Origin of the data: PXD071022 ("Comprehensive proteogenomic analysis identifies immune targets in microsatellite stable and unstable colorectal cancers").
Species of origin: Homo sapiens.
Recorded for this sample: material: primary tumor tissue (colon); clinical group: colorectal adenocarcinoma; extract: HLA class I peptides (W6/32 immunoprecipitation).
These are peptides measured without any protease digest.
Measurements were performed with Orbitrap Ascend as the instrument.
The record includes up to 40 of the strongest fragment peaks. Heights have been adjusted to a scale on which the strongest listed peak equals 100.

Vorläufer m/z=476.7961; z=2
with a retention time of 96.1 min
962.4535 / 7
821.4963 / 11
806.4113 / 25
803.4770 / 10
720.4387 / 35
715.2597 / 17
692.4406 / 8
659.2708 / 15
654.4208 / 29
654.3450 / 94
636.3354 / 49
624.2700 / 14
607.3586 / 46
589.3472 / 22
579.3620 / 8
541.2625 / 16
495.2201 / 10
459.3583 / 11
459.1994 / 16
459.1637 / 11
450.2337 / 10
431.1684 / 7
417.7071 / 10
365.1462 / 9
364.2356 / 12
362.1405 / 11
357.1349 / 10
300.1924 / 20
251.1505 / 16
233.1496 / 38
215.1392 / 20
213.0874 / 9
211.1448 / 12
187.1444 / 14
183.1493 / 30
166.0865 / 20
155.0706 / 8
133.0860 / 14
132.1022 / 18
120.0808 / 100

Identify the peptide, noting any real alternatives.
LHIGSVITL
Confidence: very strong

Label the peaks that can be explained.
b6+ at 607.3586, y2+ at 233.1496, b7+ at 720.4387, internal SVI at 300.1924, y2-H2O+ at 215.1392, y1+ at 132.1022, b2+ at 251.1505, b3+ at 364.2356, b8+ at 821.4963, b8-H2O+ at 803.4770, a6+ at 579.3620

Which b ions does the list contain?
b2, b3, b6, b7 and b8.